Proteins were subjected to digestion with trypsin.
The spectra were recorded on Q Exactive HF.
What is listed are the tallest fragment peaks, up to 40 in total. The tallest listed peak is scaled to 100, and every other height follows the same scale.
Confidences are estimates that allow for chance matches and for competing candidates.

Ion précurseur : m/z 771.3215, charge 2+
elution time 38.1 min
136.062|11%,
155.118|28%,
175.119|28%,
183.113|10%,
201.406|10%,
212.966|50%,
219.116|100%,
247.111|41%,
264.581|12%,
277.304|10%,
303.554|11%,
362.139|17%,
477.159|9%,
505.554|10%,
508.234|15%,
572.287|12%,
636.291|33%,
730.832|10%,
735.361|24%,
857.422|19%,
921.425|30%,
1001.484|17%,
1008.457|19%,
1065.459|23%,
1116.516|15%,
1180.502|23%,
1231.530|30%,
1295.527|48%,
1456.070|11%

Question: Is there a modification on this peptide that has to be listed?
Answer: Yes, it bears oxidation on M1 and oxidation on M11.

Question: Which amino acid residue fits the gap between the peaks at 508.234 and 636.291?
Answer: The interval measures 128.057 and matches glutamine (Q), residue mass 128.059.

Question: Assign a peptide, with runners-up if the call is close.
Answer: {"M[Oxidation]VDDGSGEVQM[Oxidation]WR": "high, 99%"}

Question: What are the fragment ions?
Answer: y1 +R = 175.12, y3 +M[Oxidation]W = 508.23, y4 +Q = 636.29, y5 +V = 735.36, y7 +GE = 921.43, y8 +S = 1008.46, y10 +DG = 1180.50, y11 +D = 1295.53, b2 +M[Oxidation]V = 247.11, b3 +D = 362.14, b4 +D = 477.16, y7-CH4SO = 857.42, y9-CH4SO = 1001.48, y11-CH4SO = 1231.53, b2-CH4SO = 183.11, a2 = 219.12